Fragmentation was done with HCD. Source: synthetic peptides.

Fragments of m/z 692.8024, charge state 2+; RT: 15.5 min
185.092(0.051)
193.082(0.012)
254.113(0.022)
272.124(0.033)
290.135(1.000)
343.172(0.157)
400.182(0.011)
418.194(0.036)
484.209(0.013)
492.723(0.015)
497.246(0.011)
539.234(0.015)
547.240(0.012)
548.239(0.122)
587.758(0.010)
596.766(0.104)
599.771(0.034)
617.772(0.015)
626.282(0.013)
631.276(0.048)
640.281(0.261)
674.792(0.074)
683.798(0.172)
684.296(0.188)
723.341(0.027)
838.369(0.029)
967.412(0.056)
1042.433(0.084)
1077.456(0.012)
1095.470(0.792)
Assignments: 193.082 y2 +SS, 290.135 y3 +P, 418.194 y4 +Q, 547.240 y5 +E, 1042.433 y10, 599.771 y11++ +R, 343.172 b3 +GER, 497.246 b5 +PG, 723.341 b7 +PE, 838.369 b8 +D, 967.412 b9 +E, 484.209 b9++, 1095.470 b10 +Q, 548.239 b10++, 596.766 b11++ +P, 640.281 b12++ +S, 272.124 y3-H2O, 400.182 y4-H2O, 1077.456 b10-H2O, 539.234 b10-H2O++, 587.758 b11-H2O++, 631.276 b12-H2O++, 683.798 parent-H2O++, 684.296 parent-NH3++, 185.092 PS internal
Best match: GERPGPEDEQPSS
Confidence: 99%
Modified residues: none
Explained intensity: 96%
Cleavages seen: 9 of 12
Neutral mass: 1383.590 Da
Order taken from the database: G1-E2, P4-G5, P6-E7